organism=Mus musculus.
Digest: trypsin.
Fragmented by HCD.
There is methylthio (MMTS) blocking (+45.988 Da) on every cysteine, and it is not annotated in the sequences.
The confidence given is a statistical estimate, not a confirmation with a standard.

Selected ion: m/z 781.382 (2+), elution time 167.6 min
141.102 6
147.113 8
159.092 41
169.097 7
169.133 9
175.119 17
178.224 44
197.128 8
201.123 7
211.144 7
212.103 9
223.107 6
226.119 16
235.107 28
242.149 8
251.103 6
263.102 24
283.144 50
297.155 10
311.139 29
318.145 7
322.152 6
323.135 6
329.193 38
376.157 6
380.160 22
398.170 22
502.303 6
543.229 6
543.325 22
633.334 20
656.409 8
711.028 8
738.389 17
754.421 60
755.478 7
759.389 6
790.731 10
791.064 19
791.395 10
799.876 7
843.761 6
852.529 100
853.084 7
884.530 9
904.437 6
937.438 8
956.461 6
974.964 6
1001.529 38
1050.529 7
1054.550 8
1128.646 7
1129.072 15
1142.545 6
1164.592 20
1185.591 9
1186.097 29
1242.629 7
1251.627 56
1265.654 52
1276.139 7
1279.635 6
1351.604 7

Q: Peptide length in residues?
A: 13 residues long.

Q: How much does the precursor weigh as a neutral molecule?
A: It comes to 1560.749 Da, via (m/z − 1.00728) × 2.

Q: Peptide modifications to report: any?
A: Nope.

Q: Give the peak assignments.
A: {"175.119": "y1 +R", "329.193": "y3 +PG", "543.325": "y5 +TI", "656.409": "y6 +I", "755.478": "y7 +V", "852.529": "y8 +P", "1001.529": "y9 +C", "1164.592": "y10 +Y", "1251.627": "y11 +S", "311.139": "b2 +YF", "398.170": "b3 +S", "380.160": "b3-H2O", "543.229": "b4-H2O", "283.144": "a2", "169.133": "internal PV-CO", "197.128": "internal PV", "211.144": "internal IP", "223.107": "internal SY-CO", "235.107": "internal FS", "251.103": "internal SY"}

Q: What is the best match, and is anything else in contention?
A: YFSYCPVITIPGR, 0.99

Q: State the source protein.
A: Putative ATP-dependent RNA helicase DHX57 (Dhx57, Q6P5D3), residues 712 to 724.

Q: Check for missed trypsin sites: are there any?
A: No missed sites.

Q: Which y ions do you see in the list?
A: y1, y3, y5, y6, y7, y8, y9, y10 and y11.